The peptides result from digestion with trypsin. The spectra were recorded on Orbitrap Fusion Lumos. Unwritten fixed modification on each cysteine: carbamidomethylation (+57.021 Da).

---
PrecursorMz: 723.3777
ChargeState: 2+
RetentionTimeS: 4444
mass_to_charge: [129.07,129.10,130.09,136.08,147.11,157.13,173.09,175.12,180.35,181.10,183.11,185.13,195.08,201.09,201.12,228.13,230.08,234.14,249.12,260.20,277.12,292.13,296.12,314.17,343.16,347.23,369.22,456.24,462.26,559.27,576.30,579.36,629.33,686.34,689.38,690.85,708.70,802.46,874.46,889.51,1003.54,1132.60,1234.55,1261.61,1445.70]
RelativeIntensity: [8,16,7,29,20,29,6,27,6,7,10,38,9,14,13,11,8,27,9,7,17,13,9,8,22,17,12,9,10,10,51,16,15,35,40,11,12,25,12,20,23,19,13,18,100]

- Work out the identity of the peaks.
  y1 147.11; y2 234.14; y3 347.23; y4 462.26; y5 576.30; y6 689.38; y7 802.46; y8 889.51; y9 1003.54; y10 1132.60; y11 1261.61; b2 185.13; b3 314.17; y1-H2O 129.10; y1-NH3 130.09; y5-NH3 559.27; a2 157.13; int. AE-CO 173.09; int. SL-H2O 183.11; int. AE 201.09; int. SL 201.12; int. IN 228.13; int. ND 230.08; int. IND 343.16

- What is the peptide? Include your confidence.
  LAEENSLINDISK (very high)

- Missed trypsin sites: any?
  Missed sites: 0.

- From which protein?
  Uncharacterized protein (g.34408, A0A1B6EMC8, Cuerna arida), residues 40 to 52 (not unique: other genes encoding it, 2).